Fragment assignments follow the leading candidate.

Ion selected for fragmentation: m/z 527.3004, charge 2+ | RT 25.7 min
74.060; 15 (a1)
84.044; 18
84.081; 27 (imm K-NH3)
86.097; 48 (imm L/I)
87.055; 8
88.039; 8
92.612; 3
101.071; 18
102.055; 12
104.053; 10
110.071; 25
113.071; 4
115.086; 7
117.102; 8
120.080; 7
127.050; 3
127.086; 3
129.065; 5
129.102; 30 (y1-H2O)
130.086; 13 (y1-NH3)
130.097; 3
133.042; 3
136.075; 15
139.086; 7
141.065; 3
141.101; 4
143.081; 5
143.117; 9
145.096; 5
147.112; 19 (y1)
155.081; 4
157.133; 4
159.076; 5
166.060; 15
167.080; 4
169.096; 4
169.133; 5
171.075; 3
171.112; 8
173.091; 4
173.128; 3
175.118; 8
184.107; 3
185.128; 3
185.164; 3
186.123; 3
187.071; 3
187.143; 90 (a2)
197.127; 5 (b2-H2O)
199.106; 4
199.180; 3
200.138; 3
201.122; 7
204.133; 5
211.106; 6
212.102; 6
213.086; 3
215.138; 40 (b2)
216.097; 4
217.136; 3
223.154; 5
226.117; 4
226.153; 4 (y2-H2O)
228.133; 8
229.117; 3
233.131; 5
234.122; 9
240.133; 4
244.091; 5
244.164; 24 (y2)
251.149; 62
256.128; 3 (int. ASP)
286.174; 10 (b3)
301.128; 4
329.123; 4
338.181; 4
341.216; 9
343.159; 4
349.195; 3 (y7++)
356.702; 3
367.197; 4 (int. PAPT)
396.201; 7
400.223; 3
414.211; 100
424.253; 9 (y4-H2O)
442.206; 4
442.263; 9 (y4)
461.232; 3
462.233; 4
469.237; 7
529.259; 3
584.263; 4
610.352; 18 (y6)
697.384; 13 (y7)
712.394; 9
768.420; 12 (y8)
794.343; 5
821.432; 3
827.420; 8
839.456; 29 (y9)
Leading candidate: TLAASPAPTPK, 0.99
PTMs: none
Chemical formula: C47H80N12O15
Monoisotopic mass: 1052.5866 Da
Cleavages seen: 7 of 10
Protein match: Eukaryotic translation initiation factor 4 gamma 3 (EIF4G3, A0A671YG19)
Protein's organism: Sparus aurata
Neutral mass: 1052.586 Da
Stretches of unproven order: T1-L2, P6-A7, P8-T9

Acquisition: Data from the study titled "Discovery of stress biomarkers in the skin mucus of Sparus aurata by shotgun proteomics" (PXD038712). Derived from Sparus aurata. Experimental condition: material: skin mucus; treatment: hypoxia. Proteins were cut into peptides with trypsin. Acquisition instrument: Q Exactive.